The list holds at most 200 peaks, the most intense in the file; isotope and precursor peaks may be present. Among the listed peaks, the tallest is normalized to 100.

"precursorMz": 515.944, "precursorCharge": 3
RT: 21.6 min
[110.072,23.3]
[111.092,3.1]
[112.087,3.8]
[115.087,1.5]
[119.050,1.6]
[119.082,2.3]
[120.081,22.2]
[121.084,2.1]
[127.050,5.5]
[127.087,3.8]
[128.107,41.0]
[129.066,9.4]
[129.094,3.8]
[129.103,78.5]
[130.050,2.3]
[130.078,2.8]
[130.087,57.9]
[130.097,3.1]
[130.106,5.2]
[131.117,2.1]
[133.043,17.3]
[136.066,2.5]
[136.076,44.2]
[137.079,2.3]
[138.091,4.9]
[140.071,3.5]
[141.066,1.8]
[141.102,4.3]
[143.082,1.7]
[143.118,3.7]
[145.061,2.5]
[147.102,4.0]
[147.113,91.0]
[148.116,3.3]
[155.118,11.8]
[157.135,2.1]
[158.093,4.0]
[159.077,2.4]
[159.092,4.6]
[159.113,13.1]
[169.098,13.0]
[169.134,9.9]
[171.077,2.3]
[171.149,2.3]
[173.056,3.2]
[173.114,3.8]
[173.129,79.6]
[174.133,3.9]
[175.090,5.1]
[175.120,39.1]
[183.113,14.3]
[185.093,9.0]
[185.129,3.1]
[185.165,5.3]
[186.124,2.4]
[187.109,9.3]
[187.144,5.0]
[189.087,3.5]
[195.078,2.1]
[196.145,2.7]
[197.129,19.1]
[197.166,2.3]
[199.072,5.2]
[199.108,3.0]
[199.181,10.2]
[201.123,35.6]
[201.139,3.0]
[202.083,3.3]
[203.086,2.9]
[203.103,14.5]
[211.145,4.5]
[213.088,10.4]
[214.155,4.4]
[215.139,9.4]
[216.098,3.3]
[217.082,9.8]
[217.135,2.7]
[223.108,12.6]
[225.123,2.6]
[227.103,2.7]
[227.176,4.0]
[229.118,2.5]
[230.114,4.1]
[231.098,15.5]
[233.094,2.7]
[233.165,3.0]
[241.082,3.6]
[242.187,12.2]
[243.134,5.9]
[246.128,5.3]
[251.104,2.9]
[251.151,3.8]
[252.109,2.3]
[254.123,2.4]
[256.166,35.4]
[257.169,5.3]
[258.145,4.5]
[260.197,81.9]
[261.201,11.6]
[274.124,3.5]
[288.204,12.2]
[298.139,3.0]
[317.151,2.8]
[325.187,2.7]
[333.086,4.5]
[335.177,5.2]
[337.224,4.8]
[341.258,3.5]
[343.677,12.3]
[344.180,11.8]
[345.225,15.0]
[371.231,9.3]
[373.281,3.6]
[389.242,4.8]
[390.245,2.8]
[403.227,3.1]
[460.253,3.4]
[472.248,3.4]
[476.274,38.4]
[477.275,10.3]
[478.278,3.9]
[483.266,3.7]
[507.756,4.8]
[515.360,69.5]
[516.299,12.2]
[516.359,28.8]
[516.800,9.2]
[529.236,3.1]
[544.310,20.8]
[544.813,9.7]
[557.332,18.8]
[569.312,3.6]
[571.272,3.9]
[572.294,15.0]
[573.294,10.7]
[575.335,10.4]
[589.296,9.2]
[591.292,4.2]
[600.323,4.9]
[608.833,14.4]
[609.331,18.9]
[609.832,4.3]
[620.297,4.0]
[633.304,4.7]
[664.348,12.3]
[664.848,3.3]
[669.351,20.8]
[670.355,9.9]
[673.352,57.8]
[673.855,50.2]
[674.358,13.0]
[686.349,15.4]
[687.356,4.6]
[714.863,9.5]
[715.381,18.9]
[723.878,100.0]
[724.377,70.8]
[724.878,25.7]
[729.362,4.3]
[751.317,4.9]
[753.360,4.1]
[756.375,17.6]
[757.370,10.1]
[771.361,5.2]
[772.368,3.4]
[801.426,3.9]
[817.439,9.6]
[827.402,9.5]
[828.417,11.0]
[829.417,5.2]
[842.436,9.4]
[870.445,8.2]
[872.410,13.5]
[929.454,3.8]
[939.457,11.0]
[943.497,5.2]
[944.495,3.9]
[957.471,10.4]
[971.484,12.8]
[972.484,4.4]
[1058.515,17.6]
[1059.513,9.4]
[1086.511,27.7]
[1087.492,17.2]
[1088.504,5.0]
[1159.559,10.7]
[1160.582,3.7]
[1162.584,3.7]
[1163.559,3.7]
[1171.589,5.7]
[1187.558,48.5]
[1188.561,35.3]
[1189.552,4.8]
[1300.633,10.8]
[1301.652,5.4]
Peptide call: VTEENRELVSELK
Confidence in the match: high, 99%
Chemical formula: C65H112N18O25 | Share of listed intensity explained: 48% | Backbone bonds with an ion: 10 of 12 | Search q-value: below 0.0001 | Source protein: Thrombospondin-1 (Thbs1, P35441) | Measured neutral mass: 1544.810 Da | Residues whose order the peaks leave open: N5-R6, E7-L8
Peak annotations:
y1	147.113
y2	260.197
y3	389.242
y4	476.274
y5	575.335
y9^2+	544.310
y10^2+	608.833
y11^2+	673.352
y12^2+	723.878
b2	201.123
b6	729.362
b8	971.484
y1-18	129.103
y1-17	130.087
y2-18	242.187
y3-18	371.231
y5-18	557.332
y10-17^2+	600.323
y11-18^2+	664.348
y12-18^2+	714.863
b2-18	183.113
a2	173.129
VS-28 internal	159.113
VS-18 internal	169.098
VS internal	187.109
SE-28 internal	189.087
SE-18 internal	199.072
TE-28 internal	203.103
TE-18 internal	213.088
EL-28 internal	215.139
SE internal	217.082
EL-18 internal	225.123
TE internal	231.098
EL internal	243.134
EENR internal	529.236
imm. R-17	112.087
y1 M+1	148.116
a2 M+1	174.133
y2 M+1	261.201
y3 M+1	390.245
y4 M+1	477.275
y4 M+2	478.278
y9^2+ M+1	544.813
y10^2+ M+1	609.331
y10^2+ M+2	609.832
y11-18^2+ M+1	664.848
y11^2+ M+1	673.855
y11^2+ M+2	674.358
y12^2+ M+1	724.377
y12^2+ M+2	724.878
b8 M+1	972.484

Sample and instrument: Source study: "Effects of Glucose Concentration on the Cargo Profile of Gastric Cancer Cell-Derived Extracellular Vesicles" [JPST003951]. Derived from Mus musculus. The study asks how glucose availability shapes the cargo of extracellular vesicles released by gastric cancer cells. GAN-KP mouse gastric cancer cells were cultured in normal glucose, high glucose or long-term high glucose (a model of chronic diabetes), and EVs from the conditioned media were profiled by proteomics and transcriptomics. Enzyme: trypsin. Analysis was carried out on Q Exactive.